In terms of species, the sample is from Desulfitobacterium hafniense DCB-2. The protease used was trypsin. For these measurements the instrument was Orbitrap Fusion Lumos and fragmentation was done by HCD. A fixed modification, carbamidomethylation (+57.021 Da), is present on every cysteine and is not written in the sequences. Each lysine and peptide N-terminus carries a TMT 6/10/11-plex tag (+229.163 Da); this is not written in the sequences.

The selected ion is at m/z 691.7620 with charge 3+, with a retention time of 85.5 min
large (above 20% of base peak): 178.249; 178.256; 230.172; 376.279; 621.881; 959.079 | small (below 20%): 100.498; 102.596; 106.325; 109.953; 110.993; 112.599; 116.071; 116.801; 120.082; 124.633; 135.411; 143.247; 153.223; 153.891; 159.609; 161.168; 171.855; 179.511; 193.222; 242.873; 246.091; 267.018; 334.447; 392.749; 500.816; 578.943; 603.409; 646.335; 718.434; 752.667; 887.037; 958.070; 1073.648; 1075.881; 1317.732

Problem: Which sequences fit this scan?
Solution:
1. AVKNEIELDNLK	near certain

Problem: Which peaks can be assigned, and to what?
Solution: 230.17 [tag ion] | 376.28 [y1] | 500.82 [b5^2] | 603.41 [y3] | 621.88 [b7^2] | 718.43 [y4] | 887.04 [y11^2] | 1073.65 [y7]

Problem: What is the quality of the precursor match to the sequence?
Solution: The calculated m/z equals 691.7556; accordingly, the error equals +9.2 ppm.

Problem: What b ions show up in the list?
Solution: b5 and b7.

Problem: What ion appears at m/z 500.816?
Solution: The ion observed at m/z 500.816 is b5^2. It represents the first 5 residues (AVKNE), charge 2+.

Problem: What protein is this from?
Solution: Peptidase M24 (Dhaf_4587, B8FWU0), residues 300 to 311.